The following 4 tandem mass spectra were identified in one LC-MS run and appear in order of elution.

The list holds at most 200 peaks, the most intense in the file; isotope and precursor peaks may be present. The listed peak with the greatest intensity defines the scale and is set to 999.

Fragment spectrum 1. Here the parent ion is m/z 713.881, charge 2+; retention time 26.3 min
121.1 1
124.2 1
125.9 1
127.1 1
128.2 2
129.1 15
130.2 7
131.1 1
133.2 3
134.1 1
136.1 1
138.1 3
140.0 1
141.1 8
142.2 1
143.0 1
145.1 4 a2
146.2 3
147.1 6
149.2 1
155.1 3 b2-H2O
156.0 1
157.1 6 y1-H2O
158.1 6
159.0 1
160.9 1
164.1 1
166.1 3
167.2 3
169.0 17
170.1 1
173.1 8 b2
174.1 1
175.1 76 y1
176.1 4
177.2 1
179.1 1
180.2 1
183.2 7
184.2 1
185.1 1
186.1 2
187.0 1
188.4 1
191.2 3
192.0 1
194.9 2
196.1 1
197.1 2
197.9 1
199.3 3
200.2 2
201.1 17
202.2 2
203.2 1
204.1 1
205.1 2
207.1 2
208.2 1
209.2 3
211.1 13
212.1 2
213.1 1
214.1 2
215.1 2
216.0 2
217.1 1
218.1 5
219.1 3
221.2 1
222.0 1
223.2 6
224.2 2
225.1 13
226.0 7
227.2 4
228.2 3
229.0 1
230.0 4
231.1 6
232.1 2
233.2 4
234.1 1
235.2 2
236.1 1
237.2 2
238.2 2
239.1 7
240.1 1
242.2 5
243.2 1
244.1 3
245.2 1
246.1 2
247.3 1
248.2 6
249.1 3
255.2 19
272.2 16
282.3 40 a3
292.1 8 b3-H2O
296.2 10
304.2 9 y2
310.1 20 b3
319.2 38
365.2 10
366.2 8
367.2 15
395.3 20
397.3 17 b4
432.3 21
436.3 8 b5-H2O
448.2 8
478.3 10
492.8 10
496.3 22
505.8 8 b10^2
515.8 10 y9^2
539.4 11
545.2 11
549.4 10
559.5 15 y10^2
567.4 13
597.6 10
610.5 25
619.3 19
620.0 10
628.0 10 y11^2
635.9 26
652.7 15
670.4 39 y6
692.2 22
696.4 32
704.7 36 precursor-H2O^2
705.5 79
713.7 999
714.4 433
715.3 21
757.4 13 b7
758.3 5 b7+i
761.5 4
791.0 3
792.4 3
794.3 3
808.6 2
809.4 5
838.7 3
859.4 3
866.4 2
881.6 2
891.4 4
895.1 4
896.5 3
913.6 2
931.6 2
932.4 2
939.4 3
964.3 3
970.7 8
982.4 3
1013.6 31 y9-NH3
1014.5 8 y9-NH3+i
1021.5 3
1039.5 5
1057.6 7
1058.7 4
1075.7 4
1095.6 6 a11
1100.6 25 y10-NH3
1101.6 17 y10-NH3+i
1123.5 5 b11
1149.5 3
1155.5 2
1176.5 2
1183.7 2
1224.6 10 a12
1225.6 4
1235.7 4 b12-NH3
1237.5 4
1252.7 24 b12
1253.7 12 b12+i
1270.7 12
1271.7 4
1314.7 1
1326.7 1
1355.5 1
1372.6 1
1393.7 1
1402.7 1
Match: ATHSGFRPGVLER (confidence 99%)

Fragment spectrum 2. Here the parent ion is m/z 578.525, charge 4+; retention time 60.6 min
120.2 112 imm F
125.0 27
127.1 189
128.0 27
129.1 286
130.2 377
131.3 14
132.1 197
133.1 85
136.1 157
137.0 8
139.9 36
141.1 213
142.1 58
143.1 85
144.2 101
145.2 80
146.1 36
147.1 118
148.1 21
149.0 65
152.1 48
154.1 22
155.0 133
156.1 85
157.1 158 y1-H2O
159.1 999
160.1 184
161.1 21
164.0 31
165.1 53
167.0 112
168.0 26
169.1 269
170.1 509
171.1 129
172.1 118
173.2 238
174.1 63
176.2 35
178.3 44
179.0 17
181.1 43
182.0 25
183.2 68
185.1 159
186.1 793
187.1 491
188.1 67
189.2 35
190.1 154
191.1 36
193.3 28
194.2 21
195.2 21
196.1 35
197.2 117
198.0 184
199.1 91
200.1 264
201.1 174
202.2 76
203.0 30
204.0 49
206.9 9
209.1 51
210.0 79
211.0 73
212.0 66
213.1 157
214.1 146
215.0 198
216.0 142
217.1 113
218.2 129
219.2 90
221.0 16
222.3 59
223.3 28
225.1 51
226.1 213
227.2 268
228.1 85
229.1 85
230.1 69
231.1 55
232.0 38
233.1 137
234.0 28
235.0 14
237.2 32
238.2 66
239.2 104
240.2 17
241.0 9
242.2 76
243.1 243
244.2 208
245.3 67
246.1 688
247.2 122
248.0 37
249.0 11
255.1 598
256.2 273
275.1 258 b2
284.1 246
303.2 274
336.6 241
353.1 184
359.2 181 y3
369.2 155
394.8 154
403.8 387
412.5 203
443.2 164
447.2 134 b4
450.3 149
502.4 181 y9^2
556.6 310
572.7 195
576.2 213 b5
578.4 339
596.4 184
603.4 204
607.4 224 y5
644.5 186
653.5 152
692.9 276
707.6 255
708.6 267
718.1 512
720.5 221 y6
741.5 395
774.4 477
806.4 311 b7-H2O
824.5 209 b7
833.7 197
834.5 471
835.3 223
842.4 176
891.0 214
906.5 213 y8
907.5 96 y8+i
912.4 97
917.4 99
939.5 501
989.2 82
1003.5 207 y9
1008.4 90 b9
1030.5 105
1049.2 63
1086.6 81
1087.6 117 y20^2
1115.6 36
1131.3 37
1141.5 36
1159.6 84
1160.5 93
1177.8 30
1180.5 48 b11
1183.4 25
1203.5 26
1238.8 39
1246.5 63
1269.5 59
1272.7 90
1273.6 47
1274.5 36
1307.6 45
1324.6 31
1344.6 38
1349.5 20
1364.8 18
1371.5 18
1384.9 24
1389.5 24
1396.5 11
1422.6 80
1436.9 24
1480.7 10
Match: HHDGEFTIADGQPGEITM(+15.99)ALR (confidence 95%)

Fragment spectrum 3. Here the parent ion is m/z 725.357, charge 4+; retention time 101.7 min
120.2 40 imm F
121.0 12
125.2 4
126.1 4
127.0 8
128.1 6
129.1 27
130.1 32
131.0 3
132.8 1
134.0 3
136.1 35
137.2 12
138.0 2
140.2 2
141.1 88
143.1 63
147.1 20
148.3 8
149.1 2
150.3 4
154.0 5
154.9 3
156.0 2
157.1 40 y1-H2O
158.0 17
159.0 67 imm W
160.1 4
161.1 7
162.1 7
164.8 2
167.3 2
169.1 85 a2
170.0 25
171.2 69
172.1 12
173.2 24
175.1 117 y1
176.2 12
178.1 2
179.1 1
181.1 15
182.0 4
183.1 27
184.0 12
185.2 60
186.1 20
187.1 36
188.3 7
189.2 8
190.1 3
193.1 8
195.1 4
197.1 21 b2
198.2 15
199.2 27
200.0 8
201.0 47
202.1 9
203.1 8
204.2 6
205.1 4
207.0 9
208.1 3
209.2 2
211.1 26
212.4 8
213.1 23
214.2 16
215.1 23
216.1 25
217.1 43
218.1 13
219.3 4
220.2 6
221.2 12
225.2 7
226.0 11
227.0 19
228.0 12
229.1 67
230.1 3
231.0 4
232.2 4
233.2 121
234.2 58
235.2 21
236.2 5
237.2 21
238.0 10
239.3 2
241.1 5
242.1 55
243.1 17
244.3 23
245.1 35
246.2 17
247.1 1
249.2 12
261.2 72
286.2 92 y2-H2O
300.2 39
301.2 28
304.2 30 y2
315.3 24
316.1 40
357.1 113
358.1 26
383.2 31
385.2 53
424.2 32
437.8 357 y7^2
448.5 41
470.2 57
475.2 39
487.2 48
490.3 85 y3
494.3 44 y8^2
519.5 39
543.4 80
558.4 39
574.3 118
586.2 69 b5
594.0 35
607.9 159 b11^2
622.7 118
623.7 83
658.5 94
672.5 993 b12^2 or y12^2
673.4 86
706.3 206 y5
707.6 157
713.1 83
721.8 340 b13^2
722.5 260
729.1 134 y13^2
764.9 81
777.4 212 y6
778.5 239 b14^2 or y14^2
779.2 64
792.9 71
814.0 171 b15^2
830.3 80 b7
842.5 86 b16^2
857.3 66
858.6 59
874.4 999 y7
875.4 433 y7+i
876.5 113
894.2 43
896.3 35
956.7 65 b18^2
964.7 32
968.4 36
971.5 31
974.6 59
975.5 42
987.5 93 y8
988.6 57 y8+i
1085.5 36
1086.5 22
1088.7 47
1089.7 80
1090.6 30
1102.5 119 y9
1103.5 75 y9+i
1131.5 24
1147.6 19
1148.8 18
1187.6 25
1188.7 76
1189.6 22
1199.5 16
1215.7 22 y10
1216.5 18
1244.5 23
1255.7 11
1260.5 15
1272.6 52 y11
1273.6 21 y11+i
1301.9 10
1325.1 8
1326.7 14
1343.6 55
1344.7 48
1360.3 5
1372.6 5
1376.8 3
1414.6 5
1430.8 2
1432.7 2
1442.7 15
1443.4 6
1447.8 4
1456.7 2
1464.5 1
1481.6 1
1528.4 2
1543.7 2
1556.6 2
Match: VPHDHPFPSAEEVLAGLDLPASEWER (confidence 99%)

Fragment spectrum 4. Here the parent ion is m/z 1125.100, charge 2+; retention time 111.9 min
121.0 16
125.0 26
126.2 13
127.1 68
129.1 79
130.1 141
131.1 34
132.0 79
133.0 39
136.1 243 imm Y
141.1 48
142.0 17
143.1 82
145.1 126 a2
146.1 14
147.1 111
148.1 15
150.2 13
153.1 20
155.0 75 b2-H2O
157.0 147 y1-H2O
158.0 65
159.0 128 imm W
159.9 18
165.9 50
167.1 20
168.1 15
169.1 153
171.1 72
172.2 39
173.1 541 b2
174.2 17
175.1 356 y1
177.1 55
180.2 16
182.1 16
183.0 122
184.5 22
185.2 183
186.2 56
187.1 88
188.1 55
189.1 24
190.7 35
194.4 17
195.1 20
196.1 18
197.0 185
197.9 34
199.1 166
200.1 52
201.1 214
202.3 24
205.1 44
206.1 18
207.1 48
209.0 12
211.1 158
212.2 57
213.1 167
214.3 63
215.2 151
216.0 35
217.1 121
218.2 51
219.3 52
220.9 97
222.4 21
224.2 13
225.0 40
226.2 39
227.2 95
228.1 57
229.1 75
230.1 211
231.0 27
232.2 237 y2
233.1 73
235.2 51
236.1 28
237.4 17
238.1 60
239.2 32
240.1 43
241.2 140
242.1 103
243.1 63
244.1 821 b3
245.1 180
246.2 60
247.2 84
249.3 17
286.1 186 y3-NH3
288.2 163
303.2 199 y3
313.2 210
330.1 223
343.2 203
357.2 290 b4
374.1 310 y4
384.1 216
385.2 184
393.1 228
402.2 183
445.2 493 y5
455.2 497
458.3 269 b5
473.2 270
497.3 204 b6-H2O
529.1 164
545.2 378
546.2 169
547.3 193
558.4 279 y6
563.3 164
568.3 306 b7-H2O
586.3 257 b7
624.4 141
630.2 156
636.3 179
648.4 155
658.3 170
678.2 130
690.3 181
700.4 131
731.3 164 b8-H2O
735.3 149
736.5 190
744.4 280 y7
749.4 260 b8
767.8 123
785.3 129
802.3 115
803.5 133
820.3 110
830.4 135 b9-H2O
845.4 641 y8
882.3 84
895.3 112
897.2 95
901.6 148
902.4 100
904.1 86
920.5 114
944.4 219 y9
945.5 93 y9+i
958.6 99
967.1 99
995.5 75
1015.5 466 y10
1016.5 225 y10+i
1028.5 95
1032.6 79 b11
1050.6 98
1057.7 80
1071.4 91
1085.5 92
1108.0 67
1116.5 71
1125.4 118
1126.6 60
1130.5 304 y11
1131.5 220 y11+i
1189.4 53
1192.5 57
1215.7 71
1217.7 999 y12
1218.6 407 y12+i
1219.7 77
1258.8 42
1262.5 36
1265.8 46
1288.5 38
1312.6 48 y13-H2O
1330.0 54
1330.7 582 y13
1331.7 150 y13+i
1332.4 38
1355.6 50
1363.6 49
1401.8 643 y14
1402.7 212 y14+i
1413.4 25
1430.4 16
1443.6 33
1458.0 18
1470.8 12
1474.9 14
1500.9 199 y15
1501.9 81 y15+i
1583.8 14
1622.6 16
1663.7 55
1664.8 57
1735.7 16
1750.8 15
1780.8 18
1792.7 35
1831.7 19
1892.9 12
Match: TAAITGAYVALSDAVTWLAAAGR (confidence 99%)

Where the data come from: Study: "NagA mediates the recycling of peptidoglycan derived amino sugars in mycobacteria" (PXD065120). The sample was sourced from Mycolicibacterium smegmatis. Sample conditions: material: whole cells; medium: Middlebrook 7H9; time: mid-exponential phase (OD600 0.8); genotype: nagA deletion mutant. enzyme=trypsin. The spectra were recorded on Orbitrap Fusion. MS2 resolution: low (0.5 m/z tolerance).